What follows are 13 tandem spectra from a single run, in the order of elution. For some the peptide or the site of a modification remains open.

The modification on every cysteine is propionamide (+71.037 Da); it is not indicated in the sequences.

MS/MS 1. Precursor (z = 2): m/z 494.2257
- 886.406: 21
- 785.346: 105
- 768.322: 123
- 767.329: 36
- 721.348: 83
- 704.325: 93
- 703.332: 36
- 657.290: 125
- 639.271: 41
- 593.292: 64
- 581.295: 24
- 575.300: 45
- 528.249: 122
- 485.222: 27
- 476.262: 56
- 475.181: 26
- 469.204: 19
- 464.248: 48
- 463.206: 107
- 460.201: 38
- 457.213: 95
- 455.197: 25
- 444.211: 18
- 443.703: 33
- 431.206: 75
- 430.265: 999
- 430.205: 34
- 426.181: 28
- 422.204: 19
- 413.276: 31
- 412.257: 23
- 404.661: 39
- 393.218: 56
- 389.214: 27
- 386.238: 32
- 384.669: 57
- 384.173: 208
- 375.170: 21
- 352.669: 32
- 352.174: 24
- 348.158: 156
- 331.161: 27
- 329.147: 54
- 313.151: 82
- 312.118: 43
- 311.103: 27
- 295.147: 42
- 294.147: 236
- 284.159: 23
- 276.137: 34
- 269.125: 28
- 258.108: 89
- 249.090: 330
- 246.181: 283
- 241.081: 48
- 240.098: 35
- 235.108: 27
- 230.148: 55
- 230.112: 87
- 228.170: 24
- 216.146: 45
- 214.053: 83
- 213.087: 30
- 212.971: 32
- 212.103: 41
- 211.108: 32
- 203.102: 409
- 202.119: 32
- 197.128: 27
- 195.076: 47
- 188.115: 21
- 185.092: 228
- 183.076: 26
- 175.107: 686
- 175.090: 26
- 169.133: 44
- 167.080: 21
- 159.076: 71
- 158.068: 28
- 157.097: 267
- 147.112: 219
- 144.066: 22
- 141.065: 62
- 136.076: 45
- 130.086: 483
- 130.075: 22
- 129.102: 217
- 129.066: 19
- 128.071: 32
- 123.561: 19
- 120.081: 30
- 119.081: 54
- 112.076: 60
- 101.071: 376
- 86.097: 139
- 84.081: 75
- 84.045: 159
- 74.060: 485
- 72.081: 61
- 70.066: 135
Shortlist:
  TTQEAFM[+31.9898]K | fairly high, 90%
What each peak is: a1 = 74.060 | Imm-E-H2O = 84.045 | Imm-K-NH3 = 84.081 | Imm-Q = 101.071 | Imm-F = 120.081 | y1-H2O = 129.102 | y1-NH3 = 130.086 | y1 = 147.112 | a2 = 175.107 | b2-H2O = 185.092 | b2 = 203.102 | b3-H2O = 313.151 | y5++ = 329.147 | b3 = 331.161 | y6-H2O++ = 384.173 | y6-NH3++ = 384.669 | y7++ = 443.703 | y3 = 457.213 | b4 = 460.201 | prec-H2O++ = 485.222 | y4 = 528.249 | y5-H2O = 639.271 | y5 = 657.290 | y6-H2O = 767.329 | y6-NH3 = 768.322 | y6 = 785.346 | y7 = 886.406

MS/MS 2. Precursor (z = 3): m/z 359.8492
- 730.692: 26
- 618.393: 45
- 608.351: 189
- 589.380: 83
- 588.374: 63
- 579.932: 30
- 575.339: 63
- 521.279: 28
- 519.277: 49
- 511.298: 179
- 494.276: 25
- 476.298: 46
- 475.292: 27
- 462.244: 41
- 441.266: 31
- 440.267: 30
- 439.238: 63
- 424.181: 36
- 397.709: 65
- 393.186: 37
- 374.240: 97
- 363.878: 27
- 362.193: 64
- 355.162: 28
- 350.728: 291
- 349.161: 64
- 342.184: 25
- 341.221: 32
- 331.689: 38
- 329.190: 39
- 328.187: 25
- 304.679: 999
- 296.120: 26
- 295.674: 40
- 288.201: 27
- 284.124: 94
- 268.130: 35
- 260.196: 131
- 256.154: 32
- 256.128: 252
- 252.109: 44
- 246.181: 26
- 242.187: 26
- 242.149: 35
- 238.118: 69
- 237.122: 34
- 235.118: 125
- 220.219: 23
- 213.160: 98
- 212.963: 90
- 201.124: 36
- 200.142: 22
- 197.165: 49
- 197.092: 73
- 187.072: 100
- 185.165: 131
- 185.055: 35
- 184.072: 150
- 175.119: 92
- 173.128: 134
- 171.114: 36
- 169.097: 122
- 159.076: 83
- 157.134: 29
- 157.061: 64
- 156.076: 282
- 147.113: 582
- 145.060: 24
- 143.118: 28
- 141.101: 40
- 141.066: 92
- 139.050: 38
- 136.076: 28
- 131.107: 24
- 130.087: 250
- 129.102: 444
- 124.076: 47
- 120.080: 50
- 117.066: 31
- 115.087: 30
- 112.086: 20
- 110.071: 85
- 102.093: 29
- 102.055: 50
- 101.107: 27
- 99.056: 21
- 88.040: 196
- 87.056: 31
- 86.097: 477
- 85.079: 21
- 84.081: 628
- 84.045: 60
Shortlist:
  D[-18.0106]SVADPHNLK | low, 55%
  DS[-18.0106]VADPHNLK | very low, 35%
These differ only in where the modification sits.
What each peak is (top candidate): Imm-K-NH3 = 84.081 | Imm-L/I = 86.097 | Imm-N = 87.056 | Imm-D = 88.040 | Imm-K = 101.107 | Imm-H = 110.071 | y1-H2O = 129.102 | y1-NH3 = 130.087 | int. VA-CO = 143.118 | y1 = 147.113 | a2 = 157.061 | int. AD-CO = 159.076 | int. VA = 171.114 | b2 = 185.055 | int. AD = 187.072 | int. PH = 235.118 | y2-H2O = 242.187 | int. HN = 252.109 | a3 = 256.128 | y4++ = 256.154 | y2 = 260.196 | b3 = 284.124 | y5++ = 304.679 | int. PHN = 349.161 | b4 = 355.162 | y6++ = 362.193 | y3 = 374.240 | y7++ = 397.709 | int. PHNL = 462.244 | y4-NH3 = 494.276 | y4 = 511.298 | y5 = 608.351

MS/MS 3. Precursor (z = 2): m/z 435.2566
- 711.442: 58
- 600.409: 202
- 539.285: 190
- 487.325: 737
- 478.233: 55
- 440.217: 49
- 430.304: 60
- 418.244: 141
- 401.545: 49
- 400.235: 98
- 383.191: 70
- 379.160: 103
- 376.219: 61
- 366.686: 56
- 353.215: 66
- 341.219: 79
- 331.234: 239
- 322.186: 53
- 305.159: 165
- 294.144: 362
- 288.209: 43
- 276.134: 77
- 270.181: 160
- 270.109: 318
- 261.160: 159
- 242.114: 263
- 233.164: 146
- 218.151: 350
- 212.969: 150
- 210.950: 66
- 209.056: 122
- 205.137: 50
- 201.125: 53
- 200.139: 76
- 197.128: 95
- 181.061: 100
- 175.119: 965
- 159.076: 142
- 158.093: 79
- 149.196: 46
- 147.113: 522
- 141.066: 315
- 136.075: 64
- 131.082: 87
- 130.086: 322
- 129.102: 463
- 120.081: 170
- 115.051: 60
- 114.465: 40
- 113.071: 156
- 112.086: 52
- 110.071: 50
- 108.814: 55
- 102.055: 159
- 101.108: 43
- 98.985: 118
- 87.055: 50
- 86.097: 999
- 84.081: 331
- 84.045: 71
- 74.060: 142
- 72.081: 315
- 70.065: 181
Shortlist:
  GTE[-18.0106]IGVLAK | medium, 75%
  GT[-18.0106]EIGVLAK | very low, 15%
These differ only in where the modification sits.
What each peak is (top candidate): Imm-V = 72.081 | Imm-T = 74.060 | Imm-K-NH3 = 84.081 | Imm-L/I = 86.097 | Imm-K = 101.108 | y1-H2O = 129.102 | y1-NH3 = 130.086 | a2 = 131.082 | b2-H2O = 141.066 | y1 = 147.113 | b2 = 159.076 | y2-H2O = 200.139 | y2-NH3 = 201.125 | y2 = 218.151 | a3 = 242.114 | b3 = 270.109 | int. IGV = 270.181 | y3 = 331.234 | int. GVLA = 341.219 | b4 = 383.191 | y4 = 430.304 | b5 = 440.217 | y5 = 487.325 | b6 = 539.285 | y6 = 600.409 | y7 = 711.442

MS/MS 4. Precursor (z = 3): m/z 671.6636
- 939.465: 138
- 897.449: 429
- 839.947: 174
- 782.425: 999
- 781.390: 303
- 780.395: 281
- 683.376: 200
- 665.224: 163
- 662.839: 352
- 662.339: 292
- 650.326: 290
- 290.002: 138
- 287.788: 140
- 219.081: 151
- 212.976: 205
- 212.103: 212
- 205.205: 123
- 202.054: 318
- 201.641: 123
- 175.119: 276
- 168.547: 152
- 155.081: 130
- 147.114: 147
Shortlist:
  AM[+15.9949]DDPNVTEHEKVELLR at M+1 | fairly high, 90%
What each peak is: b2-CH4SO = 155.081 | y1 = 175.119 | b2 = 219.081 | y13++ = 782.425 | y14++ = 839.947 | y15++ = 897.449

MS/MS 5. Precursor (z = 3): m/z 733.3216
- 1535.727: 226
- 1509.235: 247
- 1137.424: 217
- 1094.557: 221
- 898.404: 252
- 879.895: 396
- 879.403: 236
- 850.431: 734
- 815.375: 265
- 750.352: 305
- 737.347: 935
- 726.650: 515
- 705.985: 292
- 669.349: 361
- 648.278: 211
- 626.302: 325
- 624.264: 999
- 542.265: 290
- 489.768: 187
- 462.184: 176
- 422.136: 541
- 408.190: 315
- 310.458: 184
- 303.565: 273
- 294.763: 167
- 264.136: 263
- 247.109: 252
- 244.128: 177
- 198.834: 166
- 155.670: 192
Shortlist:
  QYM[+15.9949]EEENYDKIISECSK at M+2 | fairly high, 85%
What each peak is: int. DK = 244.128 | a2 = 264.136 | y3 = 408.190 | b3-NH3 = 422.136 | y8++ = 489.768 | y5 = 624.264 | prec-H2O+++ = 726.650 | y6 = 737.347 | y12++ = 750.352 | y7 = 850.431 | y14++ = 879.403

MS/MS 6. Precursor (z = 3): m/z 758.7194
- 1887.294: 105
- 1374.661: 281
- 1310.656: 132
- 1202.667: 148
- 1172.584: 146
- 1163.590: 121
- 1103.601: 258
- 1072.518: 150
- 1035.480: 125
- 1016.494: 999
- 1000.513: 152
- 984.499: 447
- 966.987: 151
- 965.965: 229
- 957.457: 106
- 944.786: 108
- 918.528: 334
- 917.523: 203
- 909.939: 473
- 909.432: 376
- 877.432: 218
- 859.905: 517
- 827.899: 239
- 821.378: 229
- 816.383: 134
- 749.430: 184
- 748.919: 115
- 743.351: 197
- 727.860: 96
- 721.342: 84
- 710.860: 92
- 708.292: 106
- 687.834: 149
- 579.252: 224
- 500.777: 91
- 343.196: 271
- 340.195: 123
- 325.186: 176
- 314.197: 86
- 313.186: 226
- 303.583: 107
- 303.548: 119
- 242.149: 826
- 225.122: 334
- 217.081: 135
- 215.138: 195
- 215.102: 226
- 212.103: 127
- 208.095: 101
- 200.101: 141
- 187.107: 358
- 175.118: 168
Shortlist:
  LQTLVSEQPNKDVLEQM[+15.9949]ER at M+1 | high, 99%
What each peak is: y1 = 175.118 | int. VS = 187.107 | int. PN = 212.103 | int. DV = 215.102 | int. TL = 215.138 | int. SE = 217.081 | b2-NH3 = 225.122 | b2 = 242.149 | b3-H2O = 325.186 | int. PNK = 340.195 | b3 = 343.196 | y4 = 579.252 | y11++ = 687.834 | y5 = 708.292 | y12-NH3++ = 743.351 | y13++ = 816.383 | y6 = 821.378 | y14-CH4SO++ = 827.899 | y14++ = 859.905 | y15-CH4SO++ = 877.432 | y15++ = 909.432 | y15++ 13C = 909.939 | y16-NH3++ = 957.457 | y16++ = 965.965 | y17-CH4SO++ = 984.499 | y17++ = 1016.494 | y8 = 1035.480 | y11-CH4SO = 1310.656 | y11 = 1374.661

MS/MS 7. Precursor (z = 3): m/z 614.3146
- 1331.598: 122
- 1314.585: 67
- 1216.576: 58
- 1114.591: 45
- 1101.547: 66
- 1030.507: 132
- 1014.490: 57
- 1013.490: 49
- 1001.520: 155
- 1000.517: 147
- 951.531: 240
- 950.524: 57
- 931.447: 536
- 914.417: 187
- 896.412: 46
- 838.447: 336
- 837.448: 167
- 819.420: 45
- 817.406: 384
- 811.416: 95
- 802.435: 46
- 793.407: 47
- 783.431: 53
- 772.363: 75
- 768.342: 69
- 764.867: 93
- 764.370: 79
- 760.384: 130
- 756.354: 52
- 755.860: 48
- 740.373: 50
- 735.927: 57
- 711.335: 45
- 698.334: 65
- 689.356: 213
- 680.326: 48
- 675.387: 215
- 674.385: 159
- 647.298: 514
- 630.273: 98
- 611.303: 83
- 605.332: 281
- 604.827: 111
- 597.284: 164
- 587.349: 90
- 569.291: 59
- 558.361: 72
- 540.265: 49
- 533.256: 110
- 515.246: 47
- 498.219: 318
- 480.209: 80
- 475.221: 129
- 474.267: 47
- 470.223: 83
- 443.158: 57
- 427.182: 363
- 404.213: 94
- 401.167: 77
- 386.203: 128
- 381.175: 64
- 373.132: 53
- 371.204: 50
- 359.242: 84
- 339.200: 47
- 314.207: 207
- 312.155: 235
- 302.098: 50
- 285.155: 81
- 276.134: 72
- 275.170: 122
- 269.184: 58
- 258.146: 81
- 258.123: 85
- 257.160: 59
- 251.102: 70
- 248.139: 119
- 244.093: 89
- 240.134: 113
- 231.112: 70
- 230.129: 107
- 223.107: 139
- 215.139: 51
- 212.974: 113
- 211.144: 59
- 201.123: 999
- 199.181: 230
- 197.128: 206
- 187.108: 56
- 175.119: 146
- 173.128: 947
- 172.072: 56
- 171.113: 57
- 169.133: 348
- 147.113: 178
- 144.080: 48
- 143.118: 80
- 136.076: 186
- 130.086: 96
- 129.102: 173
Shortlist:
  SLLPVDDAVNGLNEEQK | high, 99%
What each peak is: y1-H2O = 129.102 | y1-NH3 = 130.086 | int. AV-CO = 143.118 | y1 = 147.113 | int. PV-CO = 169.133 | int. AV = 171.113 | int. NG = 172.072 | a2 = 173.128 | int. PV = 197.128 | b2 = 201.123 | int. LP = 211.144 | int. NE = 244.093 | y2-H2O = 257.160 | y4-H2O++ = 258.123 | y2-NH3 = 258.146 | y2 = 275.170 | int. AVN = 285.155 | int. DDA = 302.098 | int. PVD = 312.155 | b3 = 314.207 | int. NEE = 373.132 | y3-H2O = 386.203 | int. VDDA = 401.167 | y3 = 404.213 | int. PVDD = 427.182 | int. PVDDA = 498.219 | y4-H2O = 515.246 | y4 = 533.256 | int. PVDDAV = 597.284 | y5-NH3 = 630.273 | y5 = 647.298 | b7 = 740.373 | y14-NH3++ = 755.860 | y6 = 760.384 | y14++ = 764.370 | y14++ 13C = 764.867 | b8-H2O = 793.407 | b8 = 811.416 | y7 = 817.406 | y8-NH3 = 914.417 | y8 = 931.447 | y9-NH3 = 1013.490 | y9-NH3 13C = 1014.490 | y9 = 1030.507 | y10 = 1101.547 | y11 = 1216.576 | y12-NH3 = 1314.585 | y12 = 1331.598

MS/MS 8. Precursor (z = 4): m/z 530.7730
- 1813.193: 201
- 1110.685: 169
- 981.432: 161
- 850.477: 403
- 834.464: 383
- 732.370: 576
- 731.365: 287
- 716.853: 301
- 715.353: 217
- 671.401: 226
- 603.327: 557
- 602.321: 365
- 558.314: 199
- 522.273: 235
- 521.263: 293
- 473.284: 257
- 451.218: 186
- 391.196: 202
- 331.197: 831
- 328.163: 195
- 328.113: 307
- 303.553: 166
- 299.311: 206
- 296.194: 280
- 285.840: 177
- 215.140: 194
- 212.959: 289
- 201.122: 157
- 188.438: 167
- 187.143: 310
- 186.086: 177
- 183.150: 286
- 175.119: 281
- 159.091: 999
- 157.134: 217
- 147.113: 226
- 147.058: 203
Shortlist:
  LTVPDDTAANCIYLNIPSK at M+1 | fairly high, 85%
  LTVPDDTAAN[+0.9840]CIYLNIPSK | very low, 5%
Either deamidation, or the instrument picked a heavier isotope.
What each peak is (top candidate): y1 = 147.113 | a2 = 187.143 | b2 = 215.140 | b3-H2O = 296.194 | int. PDD = 328.113 | y3 = 331.197 | int. YLN = 391.196 | y5 = 558.314 | y6 = 671.401 | y13-NH3++ = 731.365 | y7 = 834.464 | b10-NH3 = 981.432

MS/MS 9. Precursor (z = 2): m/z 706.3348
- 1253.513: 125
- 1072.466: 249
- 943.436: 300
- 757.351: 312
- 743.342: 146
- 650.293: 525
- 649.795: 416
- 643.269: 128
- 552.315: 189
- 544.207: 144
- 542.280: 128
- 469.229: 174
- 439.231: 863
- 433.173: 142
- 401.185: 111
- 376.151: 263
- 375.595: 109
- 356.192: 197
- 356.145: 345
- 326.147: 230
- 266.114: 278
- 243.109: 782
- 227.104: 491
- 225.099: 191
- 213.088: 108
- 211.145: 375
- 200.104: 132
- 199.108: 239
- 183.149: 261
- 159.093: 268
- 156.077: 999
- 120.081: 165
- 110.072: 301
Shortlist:
  LPEEWSQWLSH | high, 99%
What each peak is: Imm-H = 110.072 | y1 = 156.077 | Imm-W = 159.093 | a2 = 183.149 | int. PE-CO = 199.108 | b2 = 211.145 | y2-H2O = 225.099 | int. PE = 227.104 | y2 = 243.109 | int. PEE = 356.145 | y3 = 356.192 | b4 = 469.229 | y4 = 542.280 | y10++ = 649.795 | y10++ 13C = 650.293 | y6 = 757.351 | y7 = 943.436 | y8 = 1072.466

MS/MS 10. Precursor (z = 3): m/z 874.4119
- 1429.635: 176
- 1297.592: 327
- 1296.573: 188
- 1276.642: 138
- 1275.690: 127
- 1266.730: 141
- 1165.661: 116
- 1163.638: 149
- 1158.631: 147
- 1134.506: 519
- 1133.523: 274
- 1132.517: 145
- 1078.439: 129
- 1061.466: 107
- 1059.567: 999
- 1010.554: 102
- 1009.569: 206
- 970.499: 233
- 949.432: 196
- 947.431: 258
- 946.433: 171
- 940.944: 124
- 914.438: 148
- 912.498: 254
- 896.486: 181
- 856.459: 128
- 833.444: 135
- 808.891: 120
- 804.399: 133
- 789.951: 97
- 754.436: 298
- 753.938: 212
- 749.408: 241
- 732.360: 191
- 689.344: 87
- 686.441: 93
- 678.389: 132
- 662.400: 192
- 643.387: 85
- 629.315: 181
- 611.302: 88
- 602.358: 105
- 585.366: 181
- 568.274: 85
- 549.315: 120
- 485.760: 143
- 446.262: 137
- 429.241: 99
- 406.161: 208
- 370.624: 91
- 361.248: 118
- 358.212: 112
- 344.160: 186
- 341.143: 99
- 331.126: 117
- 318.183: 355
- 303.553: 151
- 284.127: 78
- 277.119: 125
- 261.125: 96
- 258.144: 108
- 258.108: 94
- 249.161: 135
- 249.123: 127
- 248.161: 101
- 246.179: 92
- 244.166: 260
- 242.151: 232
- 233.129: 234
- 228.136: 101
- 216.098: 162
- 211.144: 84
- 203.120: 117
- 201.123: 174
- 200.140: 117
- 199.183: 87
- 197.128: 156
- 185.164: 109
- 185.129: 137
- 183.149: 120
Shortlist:
  TVDGMQEEGM[+15.9949]PYTGVLYAGIMLTK at M+1 | very low, 30%
  TVDGM[+15.9949]Q[+0.9840]EEGMPYTGVLYAGIMLTK | very low, 25%
  TVDGM[+15.9949]QEEGMPYTGVLYAGIMLTK at M+1 | very low, 25%
What each peak is (top candidate): b2 = 201.123 | y2 = 248.161 | y7-H2O++ = 358.212 | y3 = 361.248 | y6 = 662.400 | y8 = 896.486 | y9 = 1009.569 | y11 = 1165.661 | y12 = 1266.730

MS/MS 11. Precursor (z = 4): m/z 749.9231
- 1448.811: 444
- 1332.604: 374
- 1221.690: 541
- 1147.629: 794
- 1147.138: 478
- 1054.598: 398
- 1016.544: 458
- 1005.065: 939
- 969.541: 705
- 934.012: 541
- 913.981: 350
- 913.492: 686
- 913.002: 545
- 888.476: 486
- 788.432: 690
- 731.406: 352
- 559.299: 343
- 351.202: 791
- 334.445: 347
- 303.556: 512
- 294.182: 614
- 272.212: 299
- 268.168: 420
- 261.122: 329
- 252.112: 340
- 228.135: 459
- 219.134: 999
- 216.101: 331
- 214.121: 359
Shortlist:
  AAYQVAALPKGGRVEIEAIAVQGPLTTASL at M+2 | low, 55%
What each peak is: y2 = 219.134 | int. GPL = 268.168 | b8 = 788.432 | b18++ = 913.002 | b19++ = 969.541 | b20++ = 1005.065 | b21++ = 1054.598 | b23++ = 1147.138

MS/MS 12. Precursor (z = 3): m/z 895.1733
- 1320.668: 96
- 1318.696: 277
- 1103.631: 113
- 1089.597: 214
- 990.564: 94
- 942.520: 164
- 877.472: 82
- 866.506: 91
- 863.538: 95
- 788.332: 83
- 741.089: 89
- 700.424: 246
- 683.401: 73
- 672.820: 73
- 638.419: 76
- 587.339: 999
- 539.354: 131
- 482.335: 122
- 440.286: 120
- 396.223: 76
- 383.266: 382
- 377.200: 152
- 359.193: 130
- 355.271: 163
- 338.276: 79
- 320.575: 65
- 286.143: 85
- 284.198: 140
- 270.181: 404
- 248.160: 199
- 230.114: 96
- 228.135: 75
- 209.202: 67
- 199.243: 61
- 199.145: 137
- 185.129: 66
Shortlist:
  VVALVGVATAVDGLVTQFNQLPIETK at M+1 | high, 99%
What each peak is: int. AL = 185.129 | b2 = 199.145 | int. GVA = 228.135 | int. TQ = 230.114 | y2 = 248.160 | b3 = 270.181 | int. VAL = 284.198 | a4 = 355.271 | y3-H2O = 359.193 | y3 = 377.200 | b4 = 383.266 | b5 = 482.335 | b6 = 539.354 | y5 = 587.339 | b7 = 638.419 | y6-NH3 = 683.401 | y6 = 700.424 | b10-H2O = 863.538 | y8 = 942.520 | y9 = 1089.597 | y11 = 1318.696

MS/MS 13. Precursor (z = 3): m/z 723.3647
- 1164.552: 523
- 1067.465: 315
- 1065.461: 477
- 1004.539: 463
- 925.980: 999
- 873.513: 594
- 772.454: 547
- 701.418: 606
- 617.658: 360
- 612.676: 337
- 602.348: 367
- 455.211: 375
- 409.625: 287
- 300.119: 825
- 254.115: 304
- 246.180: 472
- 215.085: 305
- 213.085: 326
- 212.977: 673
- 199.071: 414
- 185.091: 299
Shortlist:
  DTTPDELLSAVMTAVLQDVK and a sodium ion in place of a proton (+21.982 Da), position not fixed by the fragments | low, 40%
What each peak is: b2-H2O = 199.071 | y2 = 246.180 | b3-H2O = 300.119 | y5 = 602.348 | y17+++ = 617.658 | y6 = 701.418 | y7 = 772.454 | y17++ = 925.980 | y9 = 1004.539 | b10 = 1065.461

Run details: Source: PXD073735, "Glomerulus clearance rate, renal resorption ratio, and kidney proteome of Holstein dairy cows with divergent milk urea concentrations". Source organism: Bos taurus. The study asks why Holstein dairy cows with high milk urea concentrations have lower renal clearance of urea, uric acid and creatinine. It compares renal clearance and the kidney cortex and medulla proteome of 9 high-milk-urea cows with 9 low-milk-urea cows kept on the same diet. The sample: strain: German Holstein; material: kidney cortex and medulla; medium: total mixed ration, 15% crude protein. Peptides were generated by digestion with trypsin. The instrument used was Q Exactive HF.